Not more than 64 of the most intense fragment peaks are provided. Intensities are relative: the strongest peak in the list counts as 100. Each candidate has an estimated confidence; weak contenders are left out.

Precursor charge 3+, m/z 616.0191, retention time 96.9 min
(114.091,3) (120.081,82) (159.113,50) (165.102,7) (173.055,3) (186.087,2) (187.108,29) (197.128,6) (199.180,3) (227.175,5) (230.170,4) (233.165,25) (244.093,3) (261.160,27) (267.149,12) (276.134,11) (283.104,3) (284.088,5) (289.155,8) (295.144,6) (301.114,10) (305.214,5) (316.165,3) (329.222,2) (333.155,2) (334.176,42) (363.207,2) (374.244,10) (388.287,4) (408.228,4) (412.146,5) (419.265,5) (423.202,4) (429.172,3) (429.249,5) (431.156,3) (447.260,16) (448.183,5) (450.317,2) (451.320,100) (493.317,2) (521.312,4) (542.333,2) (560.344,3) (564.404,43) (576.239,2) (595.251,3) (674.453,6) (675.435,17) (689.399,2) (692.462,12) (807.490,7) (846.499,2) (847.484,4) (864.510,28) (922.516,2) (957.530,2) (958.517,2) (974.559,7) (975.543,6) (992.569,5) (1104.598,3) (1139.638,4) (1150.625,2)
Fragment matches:
451.320 → y1
120.081 → imm(F)
159.113 → a2
564.404 → y2
334.176 → b3
187.108 → b2
864.510 → y5
261.160 → int. FI
233.165 → int. FI-CO
675.435 → y3-NH3
447.260 → b4
692.462 → y3
267.149 → int. FF-CO
276.134 → int. FQ
301.114 → int. QGD
374.244 → int. FII
974.559 → y6-H2O
807.490 → y4
295.144 → int. FF
674.453 → y3-H2O
975.543 → y6-NH3
419.265 → a4
429.249 → b4-H2O
305.214 → intact tag
992.569 → y6
448.183 → int. FQGD
227.175 → int. II
423.202 → int. FFQ
408.228 → int. IFF
847.484 → y5-NH3
521.312 → int. FIIF
1139.638 → y7
244.093 → int. DQ
560.344 → b5
173.055 → int. GD
316.165 → b3-H2O
199.180 → int. II-CO
429.172 → int. QGDQ
542.333 → b5-H2O
186.087 → int. QG
333.155 → int. FQG
689.399 → b6-H2O
846.499 → y5-H2O
Best candidate: SVFIIFFQGDQLK(+304.21) - 99%
Elemental formula: C83[13C]7H137N17[15N]2O22
Theoretical neutral mass: 1845.0361 Da
From protein: V-type proton ATPase 116 kDa subunit a 1 (Atp6v0a1, P25286)
Residues: 218-230
Taxon: Rattus norvegicus
Observed mass: 1845.035 Da

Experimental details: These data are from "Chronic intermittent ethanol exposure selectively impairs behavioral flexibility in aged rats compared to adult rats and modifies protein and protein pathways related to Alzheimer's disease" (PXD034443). Sample source (organism): Rattus norvegicus. Proteins were subjected to digestion with trypsin. Measured on Q Exactive HF.